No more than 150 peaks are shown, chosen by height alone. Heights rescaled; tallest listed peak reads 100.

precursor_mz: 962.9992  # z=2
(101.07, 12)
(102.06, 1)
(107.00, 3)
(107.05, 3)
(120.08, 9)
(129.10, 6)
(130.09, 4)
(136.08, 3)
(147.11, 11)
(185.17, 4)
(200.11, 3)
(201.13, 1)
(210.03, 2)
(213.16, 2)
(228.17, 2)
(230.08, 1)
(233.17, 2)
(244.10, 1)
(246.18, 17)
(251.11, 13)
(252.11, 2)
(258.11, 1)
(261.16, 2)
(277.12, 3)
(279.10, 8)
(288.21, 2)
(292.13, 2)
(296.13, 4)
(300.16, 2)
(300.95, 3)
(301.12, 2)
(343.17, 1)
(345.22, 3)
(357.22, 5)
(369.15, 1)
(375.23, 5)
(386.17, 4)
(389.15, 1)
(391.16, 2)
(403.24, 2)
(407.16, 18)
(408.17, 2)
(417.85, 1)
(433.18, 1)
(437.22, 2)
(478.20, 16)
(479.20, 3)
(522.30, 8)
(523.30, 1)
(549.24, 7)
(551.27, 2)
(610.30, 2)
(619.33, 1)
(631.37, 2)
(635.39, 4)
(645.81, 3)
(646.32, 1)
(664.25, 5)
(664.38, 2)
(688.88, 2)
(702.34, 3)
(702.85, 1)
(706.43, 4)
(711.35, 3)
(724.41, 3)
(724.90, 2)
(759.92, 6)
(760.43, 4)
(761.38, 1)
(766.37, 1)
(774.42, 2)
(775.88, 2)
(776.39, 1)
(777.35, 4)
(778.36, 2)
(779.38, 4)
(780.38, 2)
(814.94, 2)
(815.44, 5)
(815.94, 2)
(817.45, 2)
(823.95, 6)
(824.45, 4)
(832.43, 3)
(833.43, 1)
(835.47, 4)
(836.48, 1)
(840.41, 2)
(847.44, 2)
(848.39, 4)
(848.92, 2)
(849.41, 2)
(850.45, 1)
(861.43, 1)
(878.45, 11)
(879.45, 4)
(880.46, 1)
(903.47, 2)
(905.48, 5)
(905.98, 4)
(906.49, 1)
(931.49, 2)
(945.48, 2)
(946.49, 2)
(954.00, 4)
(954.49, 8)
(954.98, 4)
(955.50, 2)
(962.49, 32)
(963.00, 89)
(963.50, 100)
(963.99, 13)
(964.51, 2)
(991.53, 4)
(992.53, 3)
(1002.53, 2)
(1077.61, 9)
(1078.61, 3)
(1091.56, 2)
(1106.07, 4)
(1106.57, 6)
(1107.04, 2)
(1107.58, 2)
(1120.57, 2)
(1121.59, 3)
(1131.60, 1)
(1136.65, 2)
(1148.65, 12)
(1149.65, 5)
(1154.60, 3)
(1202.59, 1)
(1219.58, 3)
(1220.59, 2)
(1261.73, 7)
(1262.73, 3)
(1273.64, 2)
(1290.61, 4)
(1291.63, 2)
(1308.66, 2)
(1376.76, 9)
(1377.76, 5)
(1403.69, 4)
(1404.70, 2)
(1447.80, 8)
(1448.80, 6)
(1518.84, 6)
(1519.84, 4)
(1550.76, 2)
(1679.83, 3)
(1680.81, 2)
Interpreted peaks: y1 +K (147.11), y2 +V (246.18), y3 +E (375.23), y4 +F (522.30), y5 +L (635.39), y6 +A (706.43), y7 +E (835.47), y9 +NK (1077.61), y10 +A (1148.65), y11 +L (1261.73), y11++ (631.37), y12 +D (1376.76), y12++ (688.88), y13 +A (1447.80), y13++ (724.41), y14 +A (1518.84), y14++ (759.92), y15++ +Q (823.95), y16++ +Y (905.48), b2 +DY (279.10), b3 +Q (407.16), b4 +A (478.20), b5 +A (549.24), b7 +DL (777.35), b8 +A (848.39), b11 +NKE (1219.58), b12 +A (1290.61), b12++ (645.81), b13 +L (1403.69), b13++ (702.34), b14 +F (1550.76), b14++ (775.88), b15++ +E (840.41), y1-H2O (129.10), y1-NH3 (130.09), y2-H2O (228.17), y3-H2O (357.22), y7-H2O (817.45), y15-H2O++ (814.94), y15-NH3++ (815.44), b3-H2O (389.15), a2 (251.11), parent-H2O++ (954.00), parent-NH3++ (954.49), parent++ (963.00), QA internal (200.11), LF-CO internal (233.17), AAD internal (258.11), LF internal (261.16), FE internal (277.12), YQ internal (292.13), ADL internal (300.16), QAAD internal (386.17), immonium Q (101.07), immonium E (102.06), immonium F (120.08), immonium Y (136.08), a2 isotope (252.11), b3 isotope (408.17), b4 isotope (479.20), y4 isotope (523.30), b13++ isotope (702.85), y13++ isotope (724.90), b14++ isotope (776.39), b7 isotope (778.36), y15-NH3++ isotope (815.94), y15++ isotope (824.45), y7 isotope (836.48), y16++ isotope (905.98), y16++ 2nd isotope (906.49), parent++ isotope (963.50), y9 isotope (1078.61), y10 isotope (1149.65), b11 isotope (1220.59), y11 isotope (1262.73), b12 isotope (1291.63), y12 isotope (1377.76), b13 isotope (1404.70), y13 isotope (1448.80), y14 isotope (1519.84)
What it could be:
1. DYQAADLANKEALFEVK | 0.99
Modified residues: none; Formula: C86H133N21O29; Monoisotopic mass: 1923.9578 Da; Error: +13.5 ppm; Bond coverage: 15 of 16; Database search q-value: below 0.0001; Observed mass: 1923.984 Da; Order not shown by the fragments: N9-K10

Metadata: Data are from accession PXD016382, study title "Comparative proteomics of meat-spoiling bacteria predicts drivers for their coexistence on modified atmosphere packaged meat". Conditions of this sample: material: bacterial cells; medium: meat simulation medium; time: exponential growth phase. Digestion protease: trypsin. The fragmentation method was HCD, and the measurements were made on Q Exactive HF-X.